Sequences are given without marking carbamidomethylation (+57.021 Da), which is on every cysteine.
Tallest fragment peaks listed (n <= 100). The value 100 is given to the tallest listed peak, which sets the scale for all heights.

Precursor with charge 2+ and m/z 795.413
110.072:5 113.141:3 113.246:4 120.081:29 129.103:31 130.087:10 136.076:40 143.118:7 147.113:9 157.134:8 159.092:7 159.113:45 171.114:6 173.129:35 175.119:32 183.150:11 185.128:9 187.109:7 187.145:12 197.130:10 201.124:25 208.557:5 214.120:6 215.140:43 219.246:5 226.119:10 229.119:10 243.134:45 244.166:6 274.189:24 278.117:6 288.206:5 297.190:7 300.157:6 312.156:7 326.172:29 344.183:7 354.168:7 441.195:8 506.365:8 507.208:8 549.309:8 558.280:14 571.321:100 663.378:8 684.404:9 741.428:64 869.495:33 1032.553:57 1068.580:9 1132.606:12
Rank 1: VEDTLYQGLPAEVR (firm, 98%)
Chemical formula: C70H112N18O24 | Monoisotopic mass: 1588.8097 Da | Backbone bonds with an ion: 8 of 13 | From protein: Volume-regulated anion channel subunit LRRC8E (LRRC8E, Q6NSJ5) | Location: 777-790
Explained peaks:
175.119 y1
274.189 y2
571.321 y5
684.404 y6
741.428 y7
869.495 y8
1032.553 y9
229.119 b2
558.280 b5
201.124 a2
143.118 int. GL-CO
171.114 int. GL
187.145 int. TL-CO
197.130 int. TL-H2O
215.140 int. TL
300.157 int. AEV
136.076 Imm-Y

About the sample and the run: Sample: Homo sapiens. Note that fragmentation was by HCD.